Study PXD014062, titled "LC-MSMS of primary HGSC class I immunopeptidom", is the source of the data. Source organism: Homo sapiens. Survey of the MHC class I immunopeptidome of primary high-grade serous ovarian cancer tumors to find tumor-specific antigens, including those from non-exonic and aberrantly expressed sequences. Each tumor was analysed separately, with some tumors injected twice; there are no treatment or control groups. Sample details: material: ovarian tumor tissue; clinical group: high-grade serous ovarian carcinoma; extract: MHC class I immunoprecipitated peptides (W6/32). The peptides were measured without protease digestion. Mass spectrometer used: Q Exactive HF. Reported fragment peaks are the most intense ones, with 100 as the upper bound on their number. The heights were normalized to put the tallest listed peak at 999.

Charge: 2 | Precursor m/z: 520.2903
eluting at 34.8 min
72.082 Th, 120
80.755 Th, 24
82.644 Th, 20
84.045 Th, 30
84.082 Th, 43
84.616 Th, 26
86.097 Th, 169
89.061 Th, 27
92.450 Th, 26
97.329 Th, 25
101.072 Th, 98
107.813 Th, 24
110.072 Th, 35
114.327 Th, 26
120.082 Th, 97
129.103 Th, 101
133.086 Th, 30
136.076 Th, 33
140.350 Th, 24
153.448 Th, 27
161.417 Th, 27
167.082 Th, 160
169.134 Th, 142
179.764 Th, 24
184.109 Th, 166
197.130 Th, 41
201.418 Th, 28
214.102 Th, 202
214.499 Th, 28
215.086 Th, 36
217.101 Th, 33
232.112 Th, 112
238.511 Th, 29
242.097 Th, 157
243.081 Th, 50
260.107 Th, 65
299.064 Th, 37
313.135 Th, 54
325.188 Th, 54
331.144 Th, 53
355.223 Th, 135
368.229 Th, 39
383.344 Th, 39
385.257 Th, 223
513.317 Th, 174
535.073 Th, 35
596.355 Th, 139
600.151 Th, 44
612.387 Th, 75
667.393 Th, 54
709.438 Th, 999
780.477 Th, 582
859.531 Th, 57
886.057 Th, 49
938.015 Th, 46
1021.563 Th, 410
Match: QMAPVQPRI, probability 99%
Error: +1.5 ppm
Bond coverage: 5 of 8
Protein: Laminin subunit alpha-5 (LAMA5, O15230)
Position in protein: 908-916
Precursor neutral mass: 1038.566 Da
Fragment annotation: 72.082 Imm-V | 84.045 Imm-Q-NH3 | 86.097 Imm-L/I | 101.072 a1 | 169.134 internal PV-CO | 197.130 internal PV | 232.112 a2 | 242.097 b2-H2O | 243.081 b2-NH3 | 260.107 b2 | 313.135 b3-H2O | 325.188 internal PVQ | 331.144 b3 | 355.223 y6++ | 368.229 y3-NH3 | 385.257 y3 | 513.317 y4 | 612.387 y5 | 709.438 y6 | 780.477 y7